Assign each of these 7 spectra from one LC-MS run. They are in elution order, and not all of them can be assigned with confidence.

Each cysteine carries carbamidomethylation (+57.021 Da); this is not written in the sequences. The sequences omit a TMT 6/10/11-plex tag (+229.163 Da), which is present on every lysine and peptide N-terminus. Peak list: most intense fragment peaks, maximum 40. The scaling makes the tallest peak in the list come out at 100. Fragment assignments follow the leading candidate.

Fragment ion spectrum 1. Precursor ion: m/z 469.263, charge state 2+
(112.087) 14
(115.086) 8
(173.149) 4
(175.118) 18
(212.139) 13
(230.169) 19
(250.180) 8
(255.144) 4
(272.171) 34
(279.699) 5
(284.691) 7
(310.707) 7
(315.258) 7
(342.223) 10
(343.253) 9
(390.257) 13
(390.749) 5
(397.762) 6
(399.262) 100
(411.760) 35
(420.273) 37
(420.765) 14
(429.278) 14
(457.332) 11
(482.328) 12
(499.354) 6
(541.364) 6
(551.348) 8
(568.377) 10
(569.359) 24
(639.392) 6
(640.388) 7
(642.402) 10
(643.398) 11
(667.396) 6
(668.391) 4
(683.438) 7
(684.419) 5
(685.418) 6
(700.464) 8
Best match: unidentified

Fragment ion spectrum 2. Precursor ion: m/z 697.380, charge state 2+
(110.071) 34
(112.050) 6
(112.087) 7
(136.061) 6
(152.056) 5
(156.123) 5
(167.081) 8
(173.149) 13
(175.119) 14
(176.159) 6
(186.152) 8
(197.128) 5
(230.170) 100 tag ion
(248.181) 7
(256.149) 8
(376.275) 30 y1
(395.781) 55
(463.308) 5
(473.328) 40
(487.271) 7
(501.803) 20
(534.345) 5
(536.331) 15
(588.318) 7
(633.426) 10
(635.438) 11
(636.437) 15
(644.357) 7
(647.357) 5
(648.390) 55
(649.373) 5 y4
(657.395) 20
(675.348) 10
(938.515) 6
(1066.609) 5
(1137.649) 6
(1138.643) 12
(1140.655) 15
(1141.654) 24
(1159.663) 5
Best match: LGSEEASDK (very low)

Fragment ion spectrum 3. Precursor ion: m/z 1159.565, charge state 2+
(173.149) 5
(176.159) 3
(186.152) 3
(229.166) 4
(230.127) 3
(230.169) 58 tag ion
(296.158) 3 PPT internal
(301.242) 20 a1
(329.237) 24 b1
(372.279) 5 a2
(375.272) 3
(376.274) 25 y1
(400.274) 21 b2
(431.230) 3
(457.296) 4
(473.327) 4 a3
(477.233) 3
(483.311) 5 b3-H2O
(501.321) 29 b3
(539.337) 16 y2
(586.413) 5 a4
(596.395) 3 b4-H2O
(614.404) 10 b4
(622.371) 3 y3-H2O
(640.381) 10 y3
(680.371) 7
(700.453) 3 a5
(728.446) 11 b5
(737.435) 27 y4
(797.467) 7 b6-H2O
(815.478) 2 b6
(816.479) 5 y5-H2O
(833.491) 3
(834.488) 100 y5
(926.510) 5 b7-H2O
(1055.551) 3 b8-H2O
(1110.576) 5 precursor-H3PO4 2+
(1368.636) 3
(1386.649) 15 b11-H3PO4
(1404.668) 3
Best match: VATLNSEEES(ph)DPPTYK (low); or VATLNS(ph)EEESDPPTYK (low)
The doubt is over which residue is modified.

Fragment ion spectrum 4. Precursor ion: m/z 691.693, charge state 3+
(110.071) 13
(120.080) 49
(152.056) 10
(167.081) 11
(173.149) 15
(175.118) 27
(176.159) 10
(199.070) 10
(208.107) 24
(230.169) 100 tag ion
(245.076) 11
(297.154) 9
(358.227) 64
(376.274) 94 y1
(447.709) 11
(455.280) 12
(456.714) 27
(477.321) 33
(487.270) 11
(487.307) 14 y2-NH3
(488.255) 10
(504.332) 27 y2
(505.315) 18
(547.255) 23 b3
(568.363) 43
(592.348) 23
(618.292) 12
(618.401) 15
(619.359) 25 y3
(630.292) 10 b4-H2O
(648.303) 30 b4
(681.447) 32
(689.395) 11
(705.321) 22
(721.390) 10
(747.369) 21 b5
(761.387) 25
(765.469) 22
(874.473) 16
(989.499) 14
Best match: SDDTVS(ph)NISLIDQK (low); or SDDTVSNIS(ph)LIDQK (very low)
The doubt is over which residue is modified.

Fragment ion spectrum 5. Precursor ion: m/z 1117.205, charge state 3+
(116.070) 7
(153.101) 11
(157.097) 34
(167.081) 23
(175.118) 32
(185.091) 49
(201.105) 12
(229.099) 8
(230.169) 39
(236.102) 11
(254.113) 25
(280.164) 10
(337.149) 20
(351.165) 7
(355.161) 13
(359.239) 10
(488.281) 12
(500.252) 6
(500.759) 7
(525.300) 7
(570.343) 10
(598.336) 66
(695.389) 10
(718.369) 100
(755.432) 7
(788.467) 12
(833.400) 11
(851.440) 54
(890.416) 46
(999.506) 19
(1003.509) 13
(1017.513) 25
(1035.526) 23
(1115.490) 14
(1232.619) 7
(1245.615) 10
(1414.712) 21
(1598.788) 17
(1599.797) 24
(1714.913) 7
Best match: no peptide assigned

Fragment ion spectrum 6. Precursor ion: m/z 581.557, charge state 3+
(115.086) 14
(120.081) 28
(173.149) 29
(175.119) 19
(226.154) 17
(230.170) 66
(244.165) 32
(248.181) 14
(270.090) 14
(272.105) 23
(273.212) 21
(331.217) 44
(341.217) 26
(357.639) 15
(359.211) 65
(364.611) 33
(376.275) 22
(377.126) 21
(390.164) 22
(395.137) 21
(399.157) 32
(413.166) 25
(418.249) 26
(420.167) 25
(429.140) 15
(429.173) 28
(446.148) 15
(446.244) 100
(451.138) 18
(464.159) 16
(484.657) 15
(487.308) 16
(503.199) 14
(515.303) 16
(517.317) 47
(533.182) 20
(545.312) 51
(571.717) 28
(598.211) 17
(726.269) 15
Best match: not identified

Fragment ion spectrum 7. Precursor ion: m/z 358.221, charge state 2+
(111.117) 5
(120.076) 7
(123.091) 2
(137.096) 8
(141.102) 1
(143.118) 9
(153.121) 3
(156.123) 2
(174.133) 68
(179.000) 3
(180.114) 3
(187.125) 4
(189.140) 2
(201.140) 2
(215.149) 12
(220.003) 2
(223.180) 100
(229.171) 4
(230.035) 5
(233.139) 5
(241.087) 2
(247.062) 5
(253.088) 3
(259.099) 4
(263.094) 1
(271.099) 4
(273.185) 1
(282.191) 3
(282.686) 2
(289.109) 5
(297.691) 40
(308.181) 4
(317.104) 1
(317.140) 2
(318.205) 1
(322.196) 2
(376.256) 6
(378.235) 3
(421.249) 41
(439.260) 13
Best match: none found

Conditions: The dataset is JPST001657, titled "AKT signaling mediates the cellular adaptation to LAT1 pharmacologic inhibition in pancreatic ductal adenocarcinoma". The material is from Homo sapiens. For digestion, trypsin was used. For these measurements the instrument was Q Exactive.